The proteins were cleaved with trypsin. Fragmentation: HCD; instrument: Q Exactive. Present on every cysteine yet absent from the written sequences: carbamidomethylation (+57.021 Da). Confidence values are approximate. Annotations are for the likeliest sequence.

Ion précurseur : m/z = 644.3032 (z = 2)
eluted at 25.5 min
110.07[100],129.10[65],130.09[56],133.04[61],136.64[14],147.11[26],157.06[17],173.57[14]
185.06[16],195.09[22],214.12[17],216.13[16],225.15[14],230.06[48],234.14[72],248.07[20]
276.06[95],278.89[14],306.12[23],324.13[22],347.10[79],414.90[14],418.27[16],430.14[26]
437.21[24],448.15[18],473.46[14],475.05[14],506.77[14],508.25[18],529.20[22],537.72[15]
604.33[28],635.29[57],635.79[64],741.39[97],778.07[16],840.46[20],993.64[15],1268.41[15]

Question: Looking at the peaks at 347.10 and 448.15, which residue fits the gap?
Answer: The residue mass of threonine (T) is 101.05, which matches the gap of 101.05.

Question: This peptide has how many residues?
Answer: It contains 12 residues.

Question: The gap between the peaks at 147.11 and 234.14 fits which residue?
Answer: The step is 87.03; serine (S) has residue mass 87.03 and matches it.

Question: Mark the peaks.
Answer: 147.11 y1 +K, 234.14 y2 +S, 418.27 y4 +LA, 604.33 y6 +GE, 741.39 y7 +H, 840.46 y8 +V, 506.77 y10²⁺ +AT, 276.06 b2 +CD, 347.10 b3 +A, 448.15 b4 +T, 129.10 y1-H2O, 130.09 y1-NH3, 216.13 y2-H2O, 430.14 b4-H2O, 529.20 b5-H2O, 133.04 a1, 248.07 a2, 635.29 prec-H2O²⁺, 635.79 prec-NH3²⁺, 195.09 int HG, 306.12 int HGE-H2O, 324.13 int HGE, 437.21 int HGEL, 110.07 imm. H

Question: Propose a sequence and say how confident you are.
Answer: CDATVHGELASK
Chance of being right: 99%
Competing matches: none found

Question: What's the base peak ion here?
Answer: m/z 110.07: imm. H, the immonium ion of histidine.

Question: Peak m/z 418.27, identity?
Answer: Ion y4 is the peak at m/z 418.27: the last 4 residues (LASK), charge 1+.

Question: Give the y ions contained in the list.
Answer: y1, y2, y4, y6, y7, y8 and y10.